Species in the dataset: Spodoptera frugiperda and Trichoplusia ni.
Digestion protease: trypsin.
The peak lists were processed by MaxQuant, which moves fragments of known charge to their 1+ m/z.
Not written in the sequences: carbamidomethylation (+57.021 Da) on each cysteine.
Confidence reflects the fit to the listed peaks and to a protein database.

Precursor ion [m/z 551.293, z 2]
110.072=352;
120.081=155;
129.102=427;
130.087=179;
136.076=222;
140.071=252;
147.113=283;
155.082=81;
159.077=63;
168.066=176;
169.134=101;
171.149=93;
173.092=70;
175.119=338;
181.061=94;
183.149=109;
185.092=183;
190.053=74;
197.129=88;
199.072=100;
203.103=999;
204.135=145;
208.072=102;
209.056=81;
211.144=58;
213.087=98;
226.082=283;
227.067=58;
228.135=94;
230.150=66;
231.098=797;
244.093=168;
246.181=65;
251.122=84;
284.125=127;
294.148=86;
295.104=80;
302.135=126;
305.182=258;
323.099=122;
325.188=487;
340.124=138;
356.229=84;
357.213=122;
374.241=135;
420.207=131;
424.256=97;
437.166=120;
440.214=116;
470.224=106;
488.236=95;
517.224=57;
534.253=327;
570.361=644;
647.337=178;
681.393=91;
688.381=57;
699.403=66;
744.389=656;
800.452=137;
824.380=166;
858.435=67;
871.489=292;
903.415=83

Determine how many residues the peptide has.
It contains 10 residues.

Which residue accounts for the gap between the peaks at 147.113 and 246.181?
Measured gap 99.068 versus residue mass 99.068: a match to valine (V).

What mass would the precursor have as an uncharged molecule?
M = (m/z − 1.00728) × 2 = 1100.571 Da.

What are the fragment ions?
129.102 y1-H2O, 130.087 y1-NH3, 147.113 y1, 203.103 a2, 213.087 b2-H2O, 231.098 b2, 246.181 y2, 284.125 b3-H2O, 302.135 b3, 325.188 internal PVQ, 356.229 y3-H2O, 357.213 y3-NH3, 374.241 y3, 424.256 internal PVQV, 570.361 y5, 681.393 y6-H2O, 699.403 y6, 800.452 y7, 871.489 y8

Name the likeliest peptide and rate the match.
TEATEPVQVK [almost certain, 99%]

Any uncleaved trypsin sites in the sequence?
No site was missed.